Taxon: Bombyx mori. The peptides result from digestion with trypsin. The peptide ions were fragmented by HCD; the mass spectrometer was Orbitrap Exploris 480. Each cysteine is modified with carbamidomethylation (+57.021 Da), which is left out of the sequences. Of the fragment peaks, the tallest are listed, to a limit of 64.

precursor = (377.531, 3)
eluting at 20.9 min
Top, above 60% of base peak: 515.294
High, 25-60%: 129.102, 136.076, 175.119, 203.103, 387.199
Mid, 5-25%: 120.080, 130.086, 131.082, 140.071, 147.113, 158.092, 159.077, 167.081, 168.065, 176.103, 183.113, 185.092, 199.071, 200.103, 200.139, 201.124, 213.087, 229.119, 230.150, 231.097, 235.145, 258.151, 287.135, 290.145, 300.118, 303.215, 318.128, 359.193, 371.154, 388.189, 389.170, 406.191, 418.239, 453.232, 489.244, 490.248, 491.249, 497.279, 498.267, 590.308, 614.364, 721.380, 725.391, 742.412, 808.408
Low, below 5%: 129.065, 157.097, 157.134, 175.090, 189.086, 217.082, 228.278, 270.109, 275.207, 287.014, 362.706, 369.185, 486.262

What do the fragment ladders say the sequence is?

The precursor ion (m/z 377.531, charge 3+) has a neutral mass of 1129.571 Da.

y fragments, read from the C-terminus, starting with one water and one proton (19.018):
y1 147.113: +128.095 = K
y2 303.215: +156.102 = R
y3 418.239: +115.024 = D
y4 515.294: +97.055 = P
y5 614.364: +99.070 = V
y6 742.412: +128.048 = Q
Spacing between the final y ion and MH+: 388.17 = unidentified residues

The b ions, taken from the N-terminus, build up from a proton (1.007):
b2 231.097: +230.090 = a gap that may be E + T, or M + V (this step gives no order)
b3 318.128: +87.031 = S
b4 389.170: +71.042 = A

So far the sequence reads (230.090 Da)SAQVPDRK, with masses in place of the unread parts.

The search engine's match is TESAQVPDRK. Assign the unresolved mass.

- TE: calculated 230.090, observed 230.090
Calculated mass 1129.573 Da; observed 1129.571 Da.

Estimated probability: 0.99
Peak annotations:
147.113 y1
303.215 y2
418.239 y3
515.294 y4
258.151 y4++
614.364 y5
742.412 y6
231.097 b2
318.128 b3
389.170 b4
129.102 y1-H2O
130.086 y1-NH3
497.279 y4-H2O
498.267 y4-NH3
725.391 y6-NH3
362.706 y6-H2O++
213.087 b2-H2O
300.118 b3-H2O
371.154 b4-H2O
203.103 a2
287.135 internal-SAQ
369.185 internal-PDR